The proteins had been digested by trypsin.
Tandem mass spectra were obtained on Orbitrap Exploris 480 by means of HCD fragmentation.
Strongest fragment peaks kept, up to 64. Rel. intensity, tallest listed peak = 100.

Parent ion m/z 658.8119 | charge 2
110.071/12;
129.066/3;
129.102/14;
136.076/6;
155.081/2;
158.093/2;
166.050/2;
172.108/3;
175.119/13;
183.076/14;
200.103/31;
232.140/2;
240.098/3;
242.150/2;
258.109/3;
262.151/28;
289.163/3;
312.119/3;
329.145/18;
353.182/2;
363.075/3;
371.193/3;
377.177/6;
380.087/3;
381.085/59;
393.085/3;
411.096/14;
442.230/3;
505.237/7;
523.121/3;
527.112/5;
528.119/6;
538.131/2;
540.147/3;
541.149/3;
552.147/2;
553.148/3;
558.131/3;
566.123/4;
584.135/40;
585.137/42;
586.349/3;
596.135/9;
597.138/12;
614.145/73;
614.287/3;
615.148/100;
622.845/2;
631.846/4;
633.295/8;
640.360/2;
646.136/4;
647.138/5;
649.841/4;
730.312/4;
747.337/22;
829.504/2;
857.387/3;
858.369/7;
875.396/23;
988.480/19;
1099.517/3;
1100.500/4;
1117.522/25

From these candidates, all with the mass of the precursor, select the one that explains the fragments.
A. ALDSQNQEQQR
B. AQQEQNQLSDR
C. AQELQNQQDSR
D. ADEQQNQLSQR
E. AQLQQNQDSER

(C)
The b and y ion matches total 1 for A, 4 for B, 12 for C, 1 for D and 3 for E.

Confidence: 99%
Ions assigned:
- 175.119: y1
- 262.151: y2
- 377.177: y3
- 505.237: y4
- 633.295: y5
- 747.337: y6
- 875.396: y7
- 988.480: y8
- 1117.522: y9
- 200.103: b2
- 329.145: b3
- 442.230: b4
- 158.093: y1-NH3
- 730.312: y6-NH3
- 857.387: y7-H2O
- 858.369: y7-NH3
- 1099.517: y9-H2O
- 1100.500: y9-NH3
- 614.287: y10-H2O 2+
- 183.076: b2-NH3
- 312.119: b3-NH3
- 172.108: a2
- 353.182: int QEL-H2O
- 371.193: int QEL